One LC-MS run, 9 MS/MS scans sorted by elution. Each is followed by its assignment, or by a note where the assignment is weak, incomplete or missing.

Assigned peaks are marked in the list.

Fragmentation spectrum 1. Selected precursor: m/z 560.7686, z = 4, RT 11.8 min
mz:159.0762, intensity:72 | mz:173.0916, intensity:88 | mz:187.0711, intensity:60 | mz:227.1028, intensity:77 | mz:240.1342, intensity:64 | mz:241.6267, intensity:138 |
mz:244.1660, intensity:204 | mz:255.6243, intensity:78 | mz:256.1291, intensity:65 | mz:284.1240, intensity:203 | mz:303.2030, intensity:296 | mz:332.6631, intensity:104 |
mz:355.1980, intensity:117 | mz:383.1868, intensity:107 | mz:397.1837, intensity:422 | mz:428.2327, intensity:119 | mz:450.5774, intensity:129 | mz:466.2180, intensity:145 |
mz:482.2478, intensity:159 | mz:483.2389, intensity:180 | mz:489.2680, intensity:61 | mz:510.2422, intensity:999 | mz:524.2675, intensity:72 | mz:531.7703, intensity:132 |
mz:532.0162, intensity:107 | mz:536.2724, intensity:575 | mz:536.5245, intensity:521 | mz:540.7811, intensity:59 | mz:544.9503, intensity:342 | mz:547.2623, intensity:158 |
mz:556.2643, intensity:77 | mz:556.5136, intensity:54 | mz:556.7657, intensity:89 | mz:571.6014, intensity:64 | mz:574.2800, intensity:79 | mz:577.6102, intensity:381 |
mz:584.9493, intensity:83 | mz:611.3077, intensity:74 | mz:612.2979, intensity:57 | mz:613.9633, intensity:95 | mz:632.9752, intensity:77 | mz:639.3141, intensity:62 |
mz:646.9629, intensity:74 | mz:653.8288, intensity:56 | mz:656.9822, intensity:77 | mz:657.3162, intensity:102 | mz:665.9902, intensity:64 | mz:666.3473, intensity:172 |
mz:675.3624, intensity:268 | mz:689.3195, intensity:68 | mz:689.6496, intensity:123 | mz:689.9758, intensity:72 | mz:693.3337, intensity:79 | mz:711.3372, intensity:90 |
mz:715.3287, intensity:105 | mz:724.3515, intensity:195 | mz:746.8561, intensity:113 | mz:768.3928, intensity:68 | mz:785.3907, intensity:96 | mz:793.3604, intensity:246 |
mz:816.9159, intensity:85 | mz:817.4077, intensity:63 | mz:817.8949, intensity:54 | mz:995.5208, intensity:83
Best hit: no confident match

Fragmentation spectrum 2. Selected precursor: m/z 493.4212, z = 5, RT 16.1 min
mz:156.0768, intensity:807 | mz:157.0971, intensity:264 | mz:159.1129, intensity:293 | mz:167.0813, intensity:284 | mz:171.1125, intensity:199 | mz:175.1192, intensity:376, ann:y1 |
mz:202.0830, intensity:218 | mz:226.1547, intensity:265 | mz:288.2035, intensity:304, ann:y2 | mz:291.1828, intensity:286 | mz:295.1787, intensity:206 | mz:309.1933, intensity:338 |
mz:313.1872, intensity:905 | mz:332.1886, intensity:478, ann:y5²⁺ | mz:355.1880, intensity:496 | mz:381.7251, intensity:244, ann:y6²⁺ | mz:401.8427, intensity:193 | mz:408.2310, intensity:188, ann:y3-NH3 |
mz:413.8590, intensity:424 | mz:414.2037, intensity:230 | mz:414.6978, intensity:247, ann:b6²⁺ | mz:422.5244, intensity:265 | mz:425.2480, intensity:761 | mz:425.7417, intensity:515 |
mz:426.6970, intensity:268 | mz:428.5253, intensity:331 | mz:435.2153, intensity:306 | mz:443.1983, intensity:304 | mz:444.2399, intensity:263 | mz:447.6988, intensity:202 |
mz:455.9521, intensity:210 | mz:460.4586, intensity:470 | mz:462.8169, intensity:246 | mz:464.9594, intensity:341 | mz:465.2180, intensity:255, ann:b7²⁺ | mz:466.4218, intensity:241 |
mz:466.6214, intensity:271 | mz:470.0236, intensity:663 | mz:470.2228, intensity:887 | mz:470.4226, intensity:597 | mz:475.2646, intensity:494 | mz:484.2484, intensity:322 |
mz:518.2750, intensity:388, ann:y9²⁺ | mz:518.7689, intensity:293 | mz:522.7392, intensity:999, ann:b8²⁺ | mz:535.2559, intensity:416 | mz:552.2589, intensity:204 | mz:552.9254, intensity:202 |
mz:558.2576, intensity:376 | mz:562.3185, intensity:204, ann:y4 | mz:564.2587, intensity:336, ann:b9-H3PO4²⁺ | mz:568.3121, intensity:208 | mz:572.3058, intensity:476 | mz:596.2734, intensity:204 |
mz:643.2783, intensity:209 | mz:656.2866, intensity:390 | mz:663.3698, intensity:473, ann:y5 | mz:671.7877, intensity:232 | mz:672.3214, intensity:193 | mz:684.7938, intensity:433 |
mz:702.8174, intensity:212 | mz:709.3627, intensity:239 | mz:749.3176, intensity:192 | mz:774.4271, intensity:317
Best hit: ERREEQTDT(ph)SDGESVTHHIR at M+1
Match confidence: toss-up
Other candidates: ERREEQTDTSDGES(ph)VTHHIR at M+1 - long shot; ERREEQTDTS(ph)DGESVTHHIR at M+1 - long shot; ERREEQT(ph)DTSDGESVTHHIR at M+1 - long shot

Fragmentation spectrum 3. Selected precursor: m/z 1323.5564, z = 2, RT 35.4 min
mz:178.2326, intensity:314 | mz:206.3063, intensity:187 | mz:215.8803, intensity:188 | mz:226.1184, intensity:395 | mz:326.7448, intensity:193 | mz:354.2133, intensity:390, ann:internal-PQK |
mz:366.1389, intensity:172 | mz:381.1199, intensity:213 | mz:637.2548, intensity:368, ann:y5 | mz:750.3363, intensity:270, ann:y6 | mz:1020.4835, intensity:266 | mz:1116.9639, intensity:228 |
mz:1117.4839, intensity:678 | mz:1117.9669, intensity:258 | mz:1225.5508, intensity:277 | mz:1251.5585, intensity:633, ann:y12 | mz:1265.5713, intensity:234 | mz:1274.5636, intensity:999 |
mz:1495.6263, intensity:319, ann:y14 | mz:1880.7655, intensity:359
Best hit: SLNPQKS(ph)GEEEDSGSAAQLGMC(cam)NR at M+1
Match confidence: toss-up
Other candidates: S(ph)LNPQKSGEEEDSGSAAQLGMC(cam)NR at M+1 - toss-up

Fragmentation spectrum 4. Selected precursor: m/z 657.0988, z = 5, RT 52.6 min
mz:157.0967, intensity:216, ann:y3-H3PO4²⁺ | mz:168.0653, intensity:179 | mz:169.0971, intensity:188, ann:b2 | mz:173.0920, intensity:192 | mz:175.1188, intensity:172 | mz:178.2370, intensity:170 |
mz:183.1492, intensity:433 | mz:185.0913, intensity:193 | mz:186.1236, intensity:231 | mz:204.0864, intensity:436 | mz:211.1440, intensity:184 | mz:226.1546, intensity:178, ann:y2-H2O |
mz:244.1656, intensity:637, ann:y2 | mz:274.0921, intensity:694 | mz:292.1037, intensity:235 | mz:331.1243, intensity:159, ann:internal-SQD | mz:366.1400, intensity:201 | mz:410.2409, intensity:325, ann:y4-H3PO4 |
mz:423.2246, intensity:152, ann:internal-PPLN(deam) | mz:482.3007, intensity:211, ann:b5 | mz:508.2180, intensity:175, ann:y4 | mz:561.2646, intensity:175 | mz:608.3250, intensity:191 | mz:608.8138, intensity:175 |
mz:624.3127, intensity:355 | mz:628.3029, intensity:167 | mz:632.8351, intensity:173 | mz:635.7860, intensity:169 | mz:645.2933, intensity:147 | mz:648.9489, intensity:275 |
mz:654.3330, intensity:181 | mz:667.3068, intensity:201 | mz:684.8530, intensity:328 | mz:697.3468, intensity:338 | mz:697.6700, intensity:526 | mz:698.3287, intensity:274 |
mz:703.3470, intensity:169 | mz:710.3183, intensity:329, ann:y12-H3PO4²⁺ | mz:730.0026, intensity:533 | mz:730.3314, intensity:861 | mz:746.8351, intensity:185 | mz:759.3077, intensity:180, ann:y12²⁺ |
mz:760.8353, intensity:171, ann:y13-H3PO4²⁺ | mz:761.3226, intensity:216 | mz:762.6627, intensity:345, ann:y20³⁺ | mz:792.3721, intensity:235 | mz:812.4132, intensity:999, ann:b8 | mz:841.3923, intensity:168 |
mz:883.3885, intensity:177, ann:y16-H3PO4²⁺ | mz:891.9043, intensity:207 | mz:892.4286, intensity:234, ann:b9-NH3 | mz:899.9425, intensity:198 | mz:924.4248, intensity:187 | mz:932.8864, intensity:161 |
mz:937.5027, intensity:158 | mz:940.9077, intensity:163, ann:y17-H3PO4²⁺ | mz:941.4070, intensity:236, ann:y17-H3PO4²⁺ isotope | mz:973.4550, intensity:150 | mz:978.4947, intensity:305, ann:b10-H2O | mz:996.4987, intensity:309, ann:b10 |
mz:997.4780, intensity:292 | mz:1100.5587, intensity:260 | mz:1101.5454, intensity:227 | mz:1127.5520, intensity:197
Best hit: APISLSQDPSPPLN(deam)GSTTS(ph)C(cam)GPDRRTPS(ph)PK
Match confidence: very likely

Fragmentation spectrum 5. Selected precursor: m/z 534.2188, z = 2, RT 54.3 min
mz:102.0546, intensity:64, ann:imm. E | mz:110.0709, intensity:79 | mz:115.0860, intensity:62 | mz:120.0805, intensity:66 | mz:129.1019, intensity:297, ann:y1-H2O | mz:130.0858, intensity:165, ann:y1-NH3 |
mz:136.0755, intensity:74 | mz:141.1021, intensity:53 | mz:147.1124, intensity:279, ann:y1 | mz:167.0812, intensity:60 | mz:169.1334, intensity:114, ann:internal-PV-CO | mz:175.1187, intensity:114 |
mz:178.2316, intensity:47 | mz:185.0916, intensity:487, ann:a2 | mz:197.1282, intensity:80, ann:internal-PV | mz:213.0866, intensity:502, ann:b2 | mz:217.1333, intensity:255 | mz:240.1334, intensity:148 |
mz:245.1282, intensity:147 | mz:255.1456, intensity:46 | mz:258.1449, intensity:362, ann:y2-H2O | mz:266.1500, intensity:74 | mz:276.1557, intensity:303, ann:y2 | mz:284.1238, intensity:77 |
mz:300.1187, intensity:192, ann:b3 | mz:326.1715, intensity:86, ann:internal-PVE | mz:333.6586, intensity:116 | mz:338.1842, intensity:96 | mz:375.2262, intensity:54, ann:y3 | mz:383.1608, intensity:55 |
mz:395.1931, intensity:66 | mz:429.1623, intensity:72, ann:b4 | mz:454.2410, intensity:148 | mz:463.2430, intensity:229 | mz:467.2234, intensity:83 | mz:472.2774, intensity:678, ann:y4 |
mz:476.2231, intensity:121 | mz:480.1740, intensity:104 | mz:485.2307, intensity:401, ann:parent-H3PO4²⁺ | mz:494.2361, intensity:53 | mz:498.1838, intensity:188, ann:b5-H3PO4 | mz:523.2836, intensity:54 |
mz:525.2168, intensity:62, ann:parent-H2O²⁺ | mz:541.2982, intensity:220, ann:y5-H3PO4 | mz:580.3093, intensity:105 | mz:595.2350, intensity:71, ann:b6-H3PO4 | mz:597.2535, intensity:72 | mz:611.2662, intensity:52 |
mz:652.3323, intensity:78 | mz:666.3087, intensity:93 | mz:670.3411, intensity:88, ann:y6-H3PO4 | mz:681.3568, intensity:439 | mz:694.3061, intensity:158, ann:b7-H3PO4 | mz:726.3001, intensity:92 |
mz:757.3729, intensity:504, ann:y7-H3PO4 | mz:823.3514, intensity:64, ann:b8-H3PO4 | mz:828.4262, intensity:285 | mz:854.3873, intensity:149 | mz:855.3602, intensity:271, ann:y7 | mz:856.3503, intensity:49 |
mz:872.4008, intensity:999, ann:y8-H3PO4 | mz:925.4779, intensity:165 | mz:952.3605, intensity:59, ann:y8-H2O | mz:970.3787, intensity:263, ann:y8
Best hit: PDSES(ph)PVEK
Match confidence: near certain

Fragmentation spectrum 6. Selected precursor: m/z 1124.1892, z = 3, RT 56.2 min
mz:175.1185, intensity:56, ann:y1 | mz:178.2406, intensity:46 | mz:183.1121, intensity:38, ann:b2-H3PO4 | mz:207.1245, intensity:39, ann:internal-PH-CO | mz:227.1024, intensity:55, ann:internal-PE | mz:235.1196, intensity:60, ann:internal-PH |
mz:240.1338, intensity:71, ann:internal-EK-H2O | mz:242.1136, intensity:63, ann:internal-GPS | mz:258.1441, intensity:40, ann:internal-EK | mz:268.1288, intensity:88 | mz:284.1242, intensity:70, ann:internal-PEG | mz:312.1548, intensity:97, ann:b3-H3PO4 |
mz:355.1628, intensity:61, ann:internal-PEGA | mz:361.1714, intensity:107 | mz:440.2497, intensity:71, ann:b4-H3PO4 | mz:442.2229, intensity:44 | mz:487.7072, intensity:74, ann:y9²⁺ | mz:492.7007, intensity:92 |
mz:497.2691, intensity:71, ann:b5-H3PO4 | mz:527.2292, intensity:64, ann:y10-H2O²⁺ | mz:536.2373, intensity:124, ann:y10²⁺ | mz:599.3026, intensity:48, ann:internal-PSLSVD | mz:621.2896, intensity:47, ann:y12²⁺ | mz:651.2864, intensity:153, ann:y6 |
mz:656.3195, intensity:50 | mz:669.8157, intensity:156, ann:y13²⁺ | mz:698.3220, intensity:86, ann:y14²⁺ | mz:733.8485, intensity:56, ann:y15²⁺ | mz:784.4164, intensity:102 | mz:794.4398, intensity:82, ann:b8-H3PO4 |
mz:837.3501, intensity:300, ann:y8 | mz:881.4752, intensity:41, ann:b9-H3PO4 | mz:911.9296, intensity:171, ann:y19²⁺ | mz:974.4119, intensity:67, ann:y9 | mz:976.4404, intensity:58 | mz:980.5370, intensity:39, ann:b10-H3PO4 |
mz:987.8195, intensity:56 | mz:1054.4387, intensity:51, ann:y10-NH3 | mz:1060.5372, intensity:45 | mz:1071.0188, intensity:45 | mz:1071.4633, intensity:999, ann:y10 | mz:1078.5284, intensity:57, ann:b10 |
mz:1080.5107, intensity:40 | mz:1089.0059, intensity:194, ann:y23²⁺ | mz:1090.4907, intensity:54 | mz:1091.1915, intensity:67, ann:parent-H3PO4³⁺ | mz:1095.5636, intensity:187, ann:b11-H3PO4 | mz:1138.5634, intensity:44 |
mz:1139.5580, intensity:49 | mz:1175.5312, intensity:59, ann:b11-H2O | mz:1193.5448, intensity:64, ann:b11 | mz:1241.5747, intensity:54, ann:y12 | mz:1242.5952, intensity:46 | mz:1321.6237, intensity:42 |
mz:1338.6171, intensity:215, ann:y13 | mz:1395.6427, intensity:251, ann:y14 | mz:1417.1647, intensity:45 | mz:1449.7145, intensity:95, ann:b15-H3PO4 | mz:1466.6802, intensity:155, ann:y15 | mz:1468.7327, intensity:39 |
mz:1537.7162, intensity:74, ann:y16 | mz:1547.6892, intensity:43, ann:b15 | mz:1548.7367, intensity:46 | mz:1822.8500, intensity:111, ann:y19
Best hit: S(ph)LEKGPSLSVDPEGAPSTAAGPGLPHGEGSTAC(cam)R at M+1
Match confidence: likely
Other candidates: SLEKGPS(ph)LSVDPEGAPSTAAGPGLPHGEGSTAC(cam)R at M+1 - long shot; SLEKGPSLS(ph)VDPEGAPSTAAGPGLPHGEGSTAC(cam)R at M+1 - long shot

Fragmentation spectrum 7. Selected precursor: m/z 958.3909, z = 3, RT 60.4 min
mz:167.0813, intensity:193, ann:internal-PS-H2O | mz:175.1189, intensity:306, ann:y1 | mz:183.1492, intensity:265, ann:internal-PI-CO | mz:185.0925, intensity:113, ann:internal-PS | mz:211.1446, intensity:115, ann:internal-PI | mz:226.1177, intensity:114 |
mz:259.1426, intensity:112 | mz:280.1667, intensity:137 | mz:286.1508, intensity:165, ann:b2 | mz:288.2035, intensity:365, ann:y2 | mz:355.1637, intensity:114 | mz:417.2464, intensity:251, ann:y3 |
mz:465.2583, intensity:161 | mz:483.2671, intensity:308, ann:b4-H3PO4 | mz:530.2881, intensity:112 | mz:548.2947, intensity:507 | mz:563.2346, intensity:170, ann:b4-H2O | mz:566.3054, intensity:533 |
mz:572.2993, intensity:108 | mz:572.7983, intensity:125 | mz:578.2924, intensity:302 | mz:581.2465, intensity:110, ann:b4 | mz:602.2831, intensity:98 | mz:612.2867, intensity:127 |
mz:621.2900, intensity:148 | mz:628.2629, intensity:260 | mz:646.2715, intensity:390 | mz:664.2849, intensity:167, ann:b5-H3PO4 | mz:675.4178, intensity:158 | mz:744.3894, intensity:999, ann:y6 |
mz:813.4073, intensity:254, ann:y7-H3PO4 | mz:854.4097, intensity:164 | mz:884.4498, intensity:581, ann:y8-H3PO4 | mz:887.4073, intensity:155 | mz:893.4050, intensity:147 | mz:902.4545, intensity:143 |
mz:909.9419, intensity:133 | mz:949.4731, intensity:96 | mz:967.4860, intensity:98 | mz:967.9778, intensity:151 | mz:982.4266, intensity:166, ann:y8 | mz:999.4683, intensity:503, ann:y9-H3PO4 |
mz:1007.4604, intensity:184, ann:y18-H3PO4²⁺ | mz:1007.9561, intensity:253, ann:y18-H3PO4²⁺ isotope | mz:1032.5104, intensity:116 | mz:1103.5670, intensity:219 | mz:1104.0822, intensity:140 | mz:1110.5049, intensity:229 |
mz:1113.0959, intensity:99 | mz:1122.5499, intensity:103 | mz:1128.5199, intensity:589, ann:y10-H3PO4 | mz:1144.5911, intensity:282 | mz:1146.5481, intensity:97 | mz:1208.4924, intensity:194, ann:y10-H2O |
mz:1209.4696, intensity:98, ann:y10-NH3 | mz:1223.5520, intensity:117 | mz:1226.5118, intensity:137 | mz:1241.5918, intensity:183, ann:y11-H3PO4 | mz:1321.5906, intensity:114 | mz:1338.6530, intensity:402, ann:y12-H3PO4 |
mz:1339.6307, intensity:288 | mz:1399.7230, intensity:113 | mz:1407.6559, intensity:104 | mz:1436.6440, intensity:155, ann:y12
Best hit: ERS(ph)KT(ph)PPSNLS(ph)PIEDAS(ph)PTEELR
Match confidence: very likely
Other candidates: ERS(ph)KTPPS(ph)NLS(ph)PIEDAS(ph)PTEELR - long shot

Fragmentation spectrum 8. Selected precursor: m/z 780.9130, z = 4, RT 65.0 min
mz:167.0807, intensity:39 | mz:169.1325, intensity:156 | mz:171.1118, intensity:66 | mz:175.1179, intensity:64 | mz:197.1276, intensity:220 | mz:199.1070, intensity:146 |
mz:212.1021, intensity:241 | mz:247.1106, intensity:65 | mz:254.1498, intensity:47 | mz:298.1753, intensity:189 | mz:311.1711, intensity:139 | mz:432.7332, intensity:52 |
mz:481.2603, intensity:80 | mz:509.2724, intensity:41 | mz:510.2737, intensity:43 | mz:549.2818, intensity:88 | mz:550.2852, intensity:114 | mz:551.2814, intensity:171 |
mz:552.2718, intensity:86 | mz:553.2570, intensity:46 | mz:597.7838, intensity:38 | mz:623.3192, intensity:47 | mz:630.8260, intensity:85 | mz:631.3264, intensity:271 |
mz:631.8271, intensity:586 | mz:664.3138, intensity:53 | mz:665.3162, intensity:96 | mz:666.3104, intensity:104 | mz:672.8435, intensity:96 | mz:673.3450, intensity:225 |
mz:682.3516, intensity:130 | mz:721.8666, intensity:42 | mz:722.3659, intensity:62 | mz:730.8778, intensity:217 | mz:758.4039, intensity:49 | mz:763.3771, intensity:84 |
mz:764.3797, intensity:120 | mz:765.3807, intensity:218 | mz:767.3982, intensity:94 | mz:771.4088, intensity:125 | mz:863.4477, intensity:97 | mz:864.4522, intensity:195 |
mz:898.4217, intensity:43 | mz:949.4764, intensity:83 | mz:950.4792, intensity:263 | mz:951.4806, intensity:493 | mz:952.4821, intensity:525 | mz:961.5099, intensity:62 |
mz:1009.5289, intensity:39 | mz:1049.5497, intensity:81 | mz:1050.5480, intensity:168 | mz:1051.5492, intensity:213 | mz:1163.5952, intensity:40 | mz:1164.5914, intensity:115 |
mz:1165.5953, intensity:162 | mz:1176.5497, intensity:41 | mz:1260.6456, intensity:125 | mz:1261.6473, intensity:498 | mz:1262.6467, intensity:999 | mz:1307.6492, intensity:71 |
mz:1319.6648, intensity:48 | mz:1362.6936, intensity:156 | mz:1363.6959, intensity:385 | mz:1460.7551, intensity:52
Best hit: no reliable match

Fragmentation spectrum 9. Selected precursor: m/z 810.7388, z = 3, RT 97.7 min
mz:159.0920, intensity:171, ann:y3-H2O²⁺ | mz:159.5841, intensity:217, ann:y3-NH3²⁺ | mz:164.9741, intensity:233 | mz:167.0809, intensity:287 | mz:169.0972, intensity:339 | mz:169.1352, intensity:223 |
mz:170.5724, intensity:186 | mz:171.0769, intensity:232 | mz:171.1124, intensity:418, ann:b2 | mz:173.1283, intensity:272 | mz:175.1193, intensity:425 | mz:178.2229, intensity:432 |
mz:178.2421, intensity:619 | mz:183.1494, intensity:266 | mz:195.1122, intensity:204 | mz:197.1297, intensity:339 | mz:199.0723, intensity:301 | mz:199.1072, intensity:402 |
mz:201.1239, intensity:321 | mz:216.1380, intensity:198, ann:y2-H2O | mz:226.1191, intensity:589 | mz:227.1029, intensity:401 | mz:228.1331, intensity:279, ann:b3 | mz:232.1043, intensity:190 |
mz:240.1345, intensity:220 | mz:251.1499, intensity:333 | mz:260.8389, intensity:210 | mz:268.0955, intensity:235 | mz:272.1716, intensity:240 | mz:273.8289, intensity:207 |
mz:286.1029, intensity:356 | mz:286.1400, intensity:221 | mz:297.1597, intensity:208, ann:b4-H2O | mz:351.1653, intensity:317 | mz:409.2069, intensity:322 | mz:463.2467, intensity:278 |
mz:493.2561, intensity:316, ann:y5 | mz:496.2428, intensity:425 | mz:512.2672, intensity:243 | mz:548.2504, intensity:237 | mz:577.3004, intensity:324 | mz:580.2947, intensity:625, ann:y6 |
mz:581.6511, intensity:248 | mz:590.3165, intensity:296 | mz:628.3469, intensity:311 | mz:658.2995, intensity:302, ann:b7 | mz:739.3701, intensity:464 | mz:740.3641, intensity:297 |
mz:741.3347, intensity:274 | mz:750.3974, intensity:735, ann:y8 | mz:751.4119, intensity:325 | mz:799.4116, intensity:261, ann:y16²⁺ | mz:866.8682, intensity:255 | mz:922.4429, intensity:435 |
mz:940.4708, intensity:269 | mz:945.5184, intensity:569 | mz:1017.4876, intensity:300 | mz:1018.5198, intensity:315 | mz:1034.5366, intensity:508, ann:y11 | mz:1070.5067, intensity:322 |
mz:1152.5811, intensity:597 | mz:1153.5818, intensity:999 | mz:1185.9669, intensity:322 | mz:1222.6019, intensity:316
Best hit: GLGSDLDSSLAS(ph)LVGNLGISGTTSK at M+1
Match confidence: likely
Other candidates: GLGSDLDSS(ph)LASLVGNLGISGTTSK at M+1 - long shot; GLGSDLDS(ph)SLASLVGNLGISGTTSK at M+1 - long shot

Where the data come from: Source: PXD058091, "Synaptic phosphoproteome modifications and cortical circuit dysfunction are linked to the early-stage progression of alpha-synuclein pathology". This one is from Mus musculus. Experimental condition: strain: C57; material: sensorimotor cortex homogenate; treatment: alpha-synuclein preformed fibrils; time: 3 months post-injection; extract: phosphopeptide enrichment (PolyMAC). The digestion used trypsin. Run on Orbitrap Fusion Lumos, fragmented with HCD.